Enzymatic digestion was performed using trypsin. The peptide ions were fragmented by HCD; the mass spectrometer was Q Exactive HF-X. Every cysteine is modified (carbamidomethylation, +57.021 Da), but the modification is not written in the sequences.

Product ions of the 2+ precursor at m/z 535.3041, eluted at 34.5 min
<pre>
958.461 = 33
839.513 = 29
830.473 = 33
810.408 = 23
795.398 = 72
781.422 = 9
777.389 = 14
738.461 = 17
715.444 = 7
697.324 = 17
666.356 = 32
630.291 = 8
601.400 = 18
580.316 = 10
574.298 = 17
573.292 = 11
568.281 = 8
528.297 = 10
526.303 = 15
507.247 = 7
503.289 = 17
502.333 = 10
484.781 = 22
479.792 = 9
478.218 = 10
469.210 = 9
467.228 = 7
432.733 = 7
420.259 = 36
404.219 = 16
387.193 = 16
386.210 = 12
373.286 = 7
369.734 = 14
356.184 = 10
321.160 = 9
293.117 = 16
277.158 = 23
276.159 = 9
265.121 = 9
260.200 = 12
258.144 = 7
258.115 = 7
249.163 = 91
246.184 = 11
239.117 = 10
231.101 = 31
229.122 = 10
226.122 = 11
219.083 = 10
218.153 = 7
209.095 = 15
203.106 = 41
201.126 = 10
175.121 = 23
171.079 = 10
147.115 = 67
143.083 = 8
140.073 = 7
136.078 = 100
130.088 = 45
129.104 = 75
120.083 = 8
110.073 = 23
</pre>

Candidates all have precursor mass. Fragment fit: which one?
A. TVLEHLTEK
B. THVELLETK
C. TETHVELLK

TETHVELLK, listed as C.

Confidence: almost certain
Fragment ions: 110.073 immonium H, 129.104 y_1-H2O, 130.088 y_1-NH3, 147.115 y_1, 203.106 a_2, 231.101 b_2, 260.200 y_2, 369.734 y_6++, 373.286 y_3, 420.259 y_7++, 467.228 internal-ETHV, 469.210 b_4, 484.781 y_8++, 502.333 y_4, 526.303 precursor-H2O++, 568.281 b_5, 601.400 y_5, 697.324 b_6, 738.461 y_6, 810.408 b_7, 839.513 y_7